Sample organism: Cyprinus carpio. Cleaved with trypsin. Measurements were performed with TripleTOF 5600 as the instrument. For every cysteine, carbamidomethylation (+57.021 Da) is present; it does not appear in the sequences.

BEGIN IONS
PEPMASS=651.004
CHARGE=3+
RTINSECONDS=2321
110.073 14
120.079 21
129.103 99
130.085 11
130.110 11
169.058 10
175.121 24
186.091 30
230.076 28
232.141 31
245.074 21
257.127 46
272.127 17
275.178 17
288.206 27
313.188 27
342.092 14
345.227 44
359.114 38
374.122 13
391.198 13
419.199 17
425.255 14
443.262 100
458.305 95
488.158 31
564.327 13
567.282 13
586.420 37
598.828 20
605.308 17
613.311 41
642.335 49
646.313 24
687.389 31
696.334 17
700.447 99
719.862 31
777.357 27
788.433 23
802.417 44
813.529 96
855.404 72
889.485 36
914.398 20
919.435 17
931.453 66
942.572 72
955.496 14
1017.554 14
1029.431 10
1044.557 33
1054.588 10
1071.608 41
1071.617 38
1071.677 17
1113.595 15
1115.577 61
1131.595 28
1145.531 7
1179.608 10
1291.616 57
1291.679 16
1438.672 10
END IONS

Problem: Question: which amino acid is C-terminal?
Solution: R (arginine).

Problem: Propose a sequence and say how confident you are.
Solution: IKGVDFCGGQTHSYIIR
Conf.: 0.99

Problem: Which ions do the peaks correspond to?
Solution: [(175.121, "y1"), (288.206, "y2"), (788.433, "y6"), (889.485, "y7"), (1017.554, "y8"), (1131.595, "y10"), (1291.616, "y11"), (646.313, "y11^2"), (1438.672, "y12"), (719.862, "y12^2"), (777.357, "y13^2"), (855.404, "y15^2"), (1113.595, "y10-18"), (1145.531, "b11-18"), (110.073, "imm. H"), (120.079, "imm. F")]

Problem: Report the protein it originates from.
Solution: Uncharacterized protein LOC109079354 (LOC109079354, A0A9R0AU53), residues 10 to 26 (shared; other genes: 2).